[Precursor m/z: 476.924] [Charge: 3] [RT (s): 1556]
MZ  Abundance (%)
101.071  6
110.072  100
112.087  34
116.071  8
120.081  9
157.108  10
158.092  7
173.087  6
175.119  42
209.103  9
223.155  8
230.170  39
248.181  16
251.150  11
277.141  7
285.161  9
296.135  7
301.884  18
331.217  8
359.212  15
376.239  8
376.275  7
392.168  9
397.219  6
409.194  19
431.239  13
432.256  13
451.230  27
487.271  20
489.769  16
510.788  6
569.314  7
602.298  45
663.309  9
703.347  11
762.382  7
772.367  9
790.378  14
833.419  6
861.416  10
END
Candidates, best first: {"RHDK[TMT6plex]PDFER": 0.99}
Mods: a TMT 6/10/11-plex tag on K4
Chemical formula: C59[13C]4H98N19[15N]O18
Theoretical neutral mass: 1427.7473 Da
Bond coverage: 5 of 8
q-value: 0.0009
Taxon: Mus musculus
Neutral mass: 1427.750 Da
Order not fixed by the main ion series: R1-D3, F7-E8
Matched peaks:
m/z 110.072: immonium H
m/z 112.087: immonium R-17
m/z 120.081: immonium F
m/z 157.108: y1-18
m/z 158.092: y1-17
m/z 175.119: y1
m/z 230.170: intact tag
m/z 277.141: b2-17
m/z 392.168: b3-17
m/z 409.194: b3
m/z 432.256: b5(2+)
m/z 451.230: y3
m/z 489.769: b6(2+)
m/z 510.788: y6(2+)
m/z 663.309: y5

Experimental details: The sample was obtained from Mus musculus. Sample details: material: heart; mixed conditions: sexes and strains or genotypes in one TMT set; fraction: 3. Proteins were digested with trypsin. Mass spectrometer: Q Exactive HF. Fragmentation method: HCD.